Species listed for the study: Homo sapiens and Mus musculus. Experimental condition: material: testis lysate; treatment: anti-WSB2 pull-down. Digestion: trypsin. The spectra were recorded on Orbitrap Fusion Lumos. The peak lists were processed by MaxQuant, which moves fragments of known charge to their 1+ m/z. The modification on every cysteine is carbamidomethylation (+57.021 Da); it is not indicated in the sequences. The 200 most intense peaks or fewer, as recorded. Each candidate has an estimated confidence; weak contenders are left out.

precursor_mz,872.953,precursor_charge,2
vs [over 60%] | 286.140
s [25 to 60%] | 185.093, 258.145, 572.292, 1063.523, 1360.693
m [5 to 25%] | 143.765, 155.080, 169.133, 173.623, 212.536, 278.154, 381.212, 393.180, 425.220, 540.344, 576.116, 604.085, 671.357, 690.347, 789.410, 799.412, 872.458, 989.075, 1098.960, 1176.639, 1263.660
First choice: DGIVPSLTYQVFFMK [confident]
Elemental formula: C83H125N17O22S
Explained intensity: 64%
Bonds covered: 9 of 14
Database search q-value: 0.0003
Observed mass: 1743.891 Da
Order not fixed by the main ion series: D1-I3, S6-L7, T8-Y9, M14-K15
Peak assignments:
b3: 286.140
y11: 1360.693
y8: 1063.523
y4: 572.292
a3: 258.145
int PS: 185.093
y10: 1263.660
y3: 425.220
y5: 671.357
y6: 799.412
int PSLTYQ: 690.347
y2: 278.154